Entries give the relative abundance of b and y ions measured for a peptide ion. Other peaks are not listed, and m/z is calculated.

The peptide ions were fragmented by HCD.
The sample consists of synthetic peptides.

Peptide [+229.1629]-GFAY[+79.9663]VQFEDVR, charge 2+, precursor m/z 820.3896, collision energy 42
ion 175.119: 330 <y_1>
ion 274.187: 1000 <y_2>
ion 287.192: 150 <b_1>
ion 389.214: 60 <y_3>
ion 434.260: 150 <b_2>
ion 505.297: 220 <b_3>
ion 518.257: 20 <y_4>
ion 665.325: 20 <y_5>
ion 748.327: 190 <b_4>
ion 793.384: 20 <y_6>
ion 847.395: 60 <b_5>
ion 892.452: 10 <y_7>
ion 975.454: 50 <b_6>
ion 1366.592: 10 <b_9>

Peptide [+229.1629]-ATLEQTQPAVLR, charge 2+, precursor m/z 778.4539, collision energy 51
ion 175.119: 920 <y_1>
ion 288.203: 120 <y_2>
ion 301.207: 860 <b_1>
ion 342.214: 20 <y_6 2+>
ion 387.271: 40 <y_3>
ion 402.255: 1000 <b_2>
ion 458.309: 20 <y_4>
ion 515.339: 700 <b_3>
ion 555.361: 160 <y_5>
ion 644.382: 740 <b_4>
ion 683.420: 20 <y_6>
ion 772.440: 260 <b_5>
ion 784.468: 20 <y_7>
ion 873.488: 50 <b_6>
ion 912.526: 20 <y_8>
ion 1001.547: 20 <b_7>

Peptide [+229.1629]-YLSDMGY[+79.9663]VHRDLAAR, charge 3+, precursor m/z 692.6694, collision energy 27
ion 175.119: 140 <y_1>
ion 246.156: 40 <y_2>
ion 317.193: 40 <y_3>
ion 351.206: 60 <y_6 2+>
ion 393.234: 40 <b_1>
ion 419.736: 90 <y_7 2+>
ion 430.277: 260 <y_4>
ion 469.270: 30 <y_8 2+>
ion 506.318: 30 <b_2>
ion 545.304: 60 <y_5>
ion 619.296: 30 <y_10 2+>
ion 684.816: 1000 <y_11 2+>
ion 708.377: 470 <b_4>
ion 766.352: 70 <b_10 2+>
ion 785.845: 60 <y_13 2+>
ion 823.865: 300 <b_11 2+>
ion 842.387: 50 <y_14 2+>
ion 880.407: 40 <b_12 2+>
ion 915.926: 50 <b_13 2+>
ion 951.445: 130 <b_14 2+>

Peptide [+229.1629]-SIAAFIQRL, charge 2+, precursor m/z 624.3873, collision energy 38
ion 132.102: 50 <y_1>
ion 288.203: 170 <y_2>
ion 317.202: 880 <b_1>
ion 416.262: 120 <y_3>
ion 430.286: 380 <b_2>
ion 501.323: 430 <b_3>
ion 529.346: 70 <y_4>
ion 558.840: 420 <b_8 2+>
ion 572.361: 1000 <b_4>
ion 676.414: 90 <y_5>
ion 719.429: 940 <b_5>
ion 747.451: 120 <y_6>
ion 818.488: 280 <y_7>
ion 832.513: 300 <b_6>
ion 931.572: 170 <y_8>
ion 960.572: 110 <b_7>

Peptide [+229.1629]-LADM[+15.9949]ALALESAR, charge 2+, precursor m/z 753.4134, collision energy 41
ion 175.119: 947 <y_1>
ion 246.156: 170 <y_2>
ion 333.188: 724 <y_3>
ion 343.254: 862 <b_1>
ion 414.291: 468 <b_2>
ion 462.231: 106 <y_4>
ion 529.318: 1000 <b_3>
ion 575.315: 106 <y_5>
ion 646.352: 202 <y_6>
ion 676.354: 106 <b_4>
ion 747.391: 234 <b_5>
ion 759.436: 160 <y_7>
ion 830.473: 426 <y_8>
ion 860.475: 74 <b_6>
ion 931.512: 85 <b_7>
ion 977.508: 11 <y_9>
ion 1044.596: 11 <b_8>

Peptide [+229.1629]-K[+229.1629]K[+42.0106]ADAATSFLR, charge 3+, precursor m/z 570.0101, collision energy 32
ion 175.119: 540 <y_1>
ion 288.203: 20 <y_2>
ion 294.218: 80 <b_1 2+>
ion 379.270: 150 <b_2 2+>
ion 414.789: 190 <b_3 2+>
ion 435.271: 30 <y_3>
ion 472.302: 1000 <b_4 2+>
ion 507.821: 150 <b_5 2+>
ion 522.303: 40 <y_4>
ion 543.340: 170 <b_6 2+>
ion 587.428: 20 <b_1>
ion 593.863: 190 <b_7 2+>
ion 623.351: 90 <y_5>
ion 637.379: 400 <b_8 2+>
ion 694.388: 60 <y_6>
ion 710.914: 160 <b_9 2+>
ion 765.425: 400 <y_7>
ion 767.456: 210 <b_10 2+>
ion 880.452: 90 <y_8>
ion 951.489: 60 <y_9>
ion 1121.595: 60 <y_10>

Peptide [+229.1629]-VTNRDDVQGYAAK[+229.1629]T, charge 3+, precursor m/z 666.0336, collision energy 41
ion 120.066: 10 <y_1>
ion 329.239: 300 <b_1>
ion 350.719: 120 <b_4 2+>
ion 408.232: 500 <b_5 2+>
ion 430.286: 100 <b_2>
ion 465.746: 1000 <b_6 2+>
ion 477.323: 290 <y_2>
ion 515.280: 40 <b_7 2+>
ion 544.329: 120 <b_3>
ion 548.361: 320 <y_3>
ion 579.309: 100 <b_8 2+>
ion 607.820: 170 <b_9 2+>
ion 619.398: 310 <y_4>
ion 689.352: 150 <b_10 2+>
ion 700.430: 20 <b_4>
ion 724.870: 120 <b_11 2+>
ion 760.389: 60 <b_12 2+>
ion 782.461: 70 <y_5>
ion 783.907: 10 <y_12 2+>
ion 815.457: 50 <b_5>
ion 834.431: 40 <y_13 2+>
ion 839.482: 190 <y_6>
ion 930.484: 110 <b_6>
ion 967.541: 60 <y_7>
ion 1029.553: 20 <b_7>
ion 1066.609: 80 <y_8>
ion 1157.611: 20 <b_8>
ion 1181.636: 40 <y_9>
ion 1214.633: 30 <b_9>
ion 1296.663: 20 <y_10>
ion 1377.696: 20 <b_10>
ion 1448.733: 20 <b_11>
ion 1519.770: 20 <b_12>

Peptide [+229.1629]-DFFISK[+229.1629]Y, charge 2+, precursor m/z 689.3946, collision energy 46
ion 345.197: 1000 <b_1>
ion 492.266: 630 <b_2>
ion 539.339: 90 <y_2>
ion 626.371: 150 <y_3>
ion 639.334: 490 <b_3>
ion 739.455: 50 <y_4>
ion 752.418: 90 <b_4>
ion 839.450: 30 <b_5>
ion 886.524: 20 <y_5>

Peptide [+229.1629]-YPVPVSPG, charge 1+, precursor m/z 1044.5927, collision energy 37
ion 173.092: 150 <y_2>
ion 260.124: 250 <y_3>
ion 359.193: 20 <y_4>
ion 393.234: 1000 <b_1>
ion 456.245: 110 <y_5>
ion 490.286: 490 <b_2>
ion 555.314: 10 <y_6>
ion 589.355: 500 <b_3>
ion 652.366: 50 <y_7>
ion 686.407: 30 <b_4>
ion 785.476: 60 <b_5>
ion 872.508: 30 <b_6>

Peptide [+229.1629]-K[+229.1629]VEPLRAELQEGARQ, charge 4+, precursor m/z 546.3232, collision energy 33
ion 147.076: 448 <y_1>
ion 294.218: 345 <b_1 2+>
ion 303.178: 34 <y_2>
ion 343.752: 207 <b_2 2+>
ion 374.215: 34 <y_3>
ion 394.597: 310 <b_6 3+>
ion 408.273: 1000 <b_3 2+>
ion 431.236: 552 <y_4>
ion 456.800: 69 <b_4 2+>
ion 461.290: 621 <b_8 3+>
ion 498.985: 172 <b_9 3+>
ion 513.342: 207 <b_5 2+>
ion 541.671: 483 <b_10 3+>
ion 560.279: 517 <y_5>
ion 584.685: 759 <b_11 3+>
ion 603.693: 552 <b_12 3+>
ion 627.372: 483 <b_13 3+>
ion 684.373: 793 <y_12 2+>
ion 688.337: 310 <y_6>
ion 748.894: 103 <y_13 2+>
ion 798.429: 207 <y_14 2+>
ion 801.421: 241 <y_7>
ion 812.003: 69 <b_10 2+>
ion 930.464: 34 <y_8>
ion 1001.501: 69 <y_9>

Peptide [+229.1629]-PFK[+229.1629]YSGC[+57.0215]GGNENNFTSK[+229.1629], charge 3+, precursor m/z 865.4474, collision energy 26
ion 376.276: 575 <y_1>
ion 416.278: 288 <b_3 2+>
ion 463.308: 781 <y_2>
ion 474.291: 110 <b_2>
ion 497.810: 192 <b_4 2+>
ion 541.326: 288 <b_5 2+>
ion 564.355: 1000 <y_3>
ion 569.837: 110 <b_6 2+>
ion 649.852: 205 <b_7 2+>
ion 678.363: 137 <b_8 2+>
ion 706.873: 219 <b_9 2+>
ion 711.424: 603 <y_4>
ion 763.895: 521 <b_10 2+>
ion 825.467: 384 <y_5>
ion 828.416: 507 <b_11 2+>
ion 831.549: 151 <b_3>
ion 885.438: 548 <b_12 2+>
ion 939.510: 466 <y_6>
ion 942.459: 548 <b_13 2+>
ion 994.613: 82 <b_4>
ion 1015.993: 192 <b_14 2+>
ion 1061.025: 123 <y_15 2+>
ion 1066.517: 137 <b_15 2+>
ion 1068.552: 151 <y_7>
ion 1081.645: 110 <b_5>
ion 1110.033: 55 <b_16 2+>
ion 1138.666: 82 <b_6>
ion 1182.595: 96 <y_8>
ion 1239.617: 68 <y_9>
ion 1296.638: 110 <y_10>
ion 1298.697: 82 <b_7>
ion 1355.718: 68 <b_8>
ion 1412.740: 55 <b_9>
ion 1513.690: 96 <y_12>
ion 1526.783: 82 <b_10>
ion 1600.722: 68 <y_13>
ion 1655.825: 41 <b_11>
ion 1763.786: 41 <y_14>